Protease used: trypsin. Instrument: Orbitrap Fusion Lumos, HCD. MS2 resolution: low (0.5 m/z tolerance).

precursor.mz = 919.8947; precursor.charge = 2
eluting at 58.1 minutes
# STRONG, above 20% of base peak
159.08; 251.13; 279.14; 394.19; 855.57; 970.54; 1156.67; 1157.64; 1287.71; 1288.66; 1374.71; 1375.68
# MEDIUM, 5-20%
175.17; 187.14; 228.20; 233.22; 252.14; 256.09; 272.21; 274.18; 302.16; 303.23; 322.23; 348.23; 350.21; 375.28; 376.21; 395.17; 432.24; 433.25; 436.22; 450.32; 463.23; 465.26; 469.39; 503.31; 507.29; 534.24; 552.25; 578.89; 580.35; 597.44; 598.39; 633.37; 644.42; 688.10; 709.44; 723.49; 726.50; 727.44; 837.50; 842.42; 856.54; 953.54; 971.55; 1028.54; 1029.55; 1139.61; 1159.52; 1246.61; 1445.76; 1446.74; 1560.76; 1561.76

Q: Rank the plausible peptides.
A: {"DYDASMWDEEFFRK": 0.99}

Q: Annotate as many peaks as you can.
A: y2 303.23; y3 450.32; y4 597.44; y5 726.50; y6 855.57; y7 970.54; y8 1156.67; y8++ 578.89; y9 1287.71; y9++ 644.42; y10 1374.71; y10++ 688.10; y11 1445.76; y11++ 723.49; y12 1560.76; b2 279.14; b3 394.19; b4 465.26; b5 552.25; y3-H2O 432.24; y3-NH3 433.25; y4-NH3 580.35; y5-NH3 709.44; y6-H2O 837.50; y7-NH3 953.54; y8-NH3 1139.61; b3-H2O 376.21; b5-H2O 534.24; a2 251.13; Imm-W 159.08; b3 isotope 395.17; y4 isotope 598.39; y6 isotope 856.54; y7 isotope 971.55; y8 isotope 1157.64; y9 isotope 1288.66; y10 isotope 1375.68; y11 isotope 1446.74; y12 isotope 1561.76

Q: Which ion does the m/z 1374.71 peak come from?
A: Peak m/z 1374.71 -> y10: the last 10 residues (SMWDEEFFRK), charge 1+.